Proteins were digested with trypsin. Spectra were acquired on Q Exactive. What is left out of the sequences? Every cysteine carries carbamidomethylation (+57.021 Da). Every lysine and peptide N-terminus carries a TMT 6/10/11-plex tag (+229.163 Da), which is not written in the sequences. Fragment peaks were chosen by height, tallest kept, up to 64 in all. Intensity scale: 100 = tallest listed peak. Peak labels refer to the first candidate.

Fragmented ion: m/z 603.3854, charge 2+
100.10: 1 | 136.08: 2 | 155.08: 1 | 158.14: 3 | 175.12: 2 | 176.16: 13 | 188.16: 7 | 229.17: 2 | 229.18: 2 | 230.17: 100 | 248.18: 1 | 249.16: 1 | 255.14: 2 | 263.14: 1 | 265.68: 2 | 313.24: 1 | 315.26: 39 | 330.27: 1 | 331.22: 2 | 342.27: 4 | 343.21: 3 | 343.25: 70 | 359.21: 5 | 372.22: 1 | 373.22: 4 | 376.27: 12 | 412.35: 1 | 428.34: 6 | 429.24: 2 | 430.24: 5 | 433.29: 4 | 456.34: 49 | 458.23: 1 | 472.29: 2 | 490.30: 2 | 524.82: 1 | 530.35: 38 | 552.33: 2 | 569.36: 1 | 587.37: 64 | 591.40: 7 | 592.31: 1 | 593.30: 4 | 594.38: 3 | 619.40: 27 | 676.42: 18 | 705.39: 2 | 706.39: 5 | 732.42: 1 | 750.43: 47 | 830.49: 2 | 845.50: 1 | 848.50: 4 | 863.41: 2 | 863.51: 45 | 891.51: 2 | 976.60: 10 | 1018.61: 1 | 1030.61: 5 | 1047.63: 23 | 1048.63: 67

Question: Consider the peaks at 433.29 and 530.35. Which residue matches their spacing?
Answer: The gap amounts to 97.06; the matching residue is proline (P) at residue mass 97.05.

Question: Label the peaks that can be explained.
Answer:
y1 +K 376.27
y2 +G 433.29
y3 +P 530.35
y4 +G 587.37
y5 +Y 750.43
y6 +L 863.51
b1 +I 343.25
b2 +L 456.34
b3 +Y 619.40
b4 +G 676.42
b6 +PG 830.49
y4-H2O 569.36
a1 315.26
a2 428.34
a3 591.40
precursor-H2O++ 594.38
internal GP 155.08
Y immonium 136.08
whole tag 230.17

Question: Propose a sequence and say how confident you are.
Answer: ILYGPGK [0.99]

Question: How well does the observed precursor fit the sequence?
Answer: The computed m/z is 603.3865; the error is therefore -1.9 ppm.

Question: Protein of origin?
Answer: Glutamate dehydrogenase (NEMVEDRAFT_v1g227888, A7RFX2), residues 370 to 376.

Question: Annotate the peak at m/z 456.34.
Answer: The signal at m/z 456.34 is annotated b2: the first 2 residues (IL), charge 1+.

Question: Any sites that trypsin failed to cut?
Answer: Missed sites: 0.